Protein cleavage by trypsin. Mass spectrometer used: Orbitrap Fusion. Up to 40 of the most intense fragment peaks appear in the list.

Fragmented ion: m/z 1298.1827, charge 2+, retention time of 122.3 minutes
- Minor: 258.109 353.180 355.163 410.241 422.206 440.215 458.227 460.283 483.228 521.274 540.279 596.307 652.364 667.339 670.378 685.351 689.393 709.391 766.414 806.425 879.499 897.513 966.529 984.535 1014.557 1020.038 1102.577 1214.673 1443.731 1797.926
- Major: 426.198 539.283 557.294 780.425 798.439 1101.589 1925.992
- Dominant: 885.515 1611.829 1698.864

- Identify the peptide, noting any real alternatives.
  EGALSVIGAVSPAGGDISEPVTQATLR 99%

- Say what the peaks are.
  y16 = 1611.829, y8 = 885.515, y17 = 1698.864, b6-H2O = 539.283, y20 = 1925.992, b9 = 798.439, y10 = 1101.589, b9-H2O = 780.425, b6 = 557.294, y6 = 689.393, b10 = 897.513, y14 = 1443.731, b7-H2O = 652.364, b10-H2O = 879.499, b8-H2O = 709.391, y11 = 1214.673, y18 = 1797.926, b7 = 670.378, b11 = 984.535, b5-H2O = 440.215, b11-H2O = 966.529, b5 = 458.227, y9 = 1014.557, y4 = 460.283, b3 = 258.109, y16^2 = 806.425, y13-NH3^2 = 685.351, y21^2 = 1020.038, b4-H2O = 353.180

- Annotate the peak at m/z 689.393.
  mz=689.393; ion=y6; description=the last 6 residues (TQATLR), charge 1+

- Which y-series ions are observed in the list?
  y4, y6, y8, y9, y10, y11, y14, y16, y17, y18, y20 and y21.

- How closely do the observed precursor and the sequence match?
  The error is -1.7 ppm relative to the theoretical m/z of 1298.1849.

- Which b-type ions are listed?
  b3, b5, b6, b7, b9, b10 and b11.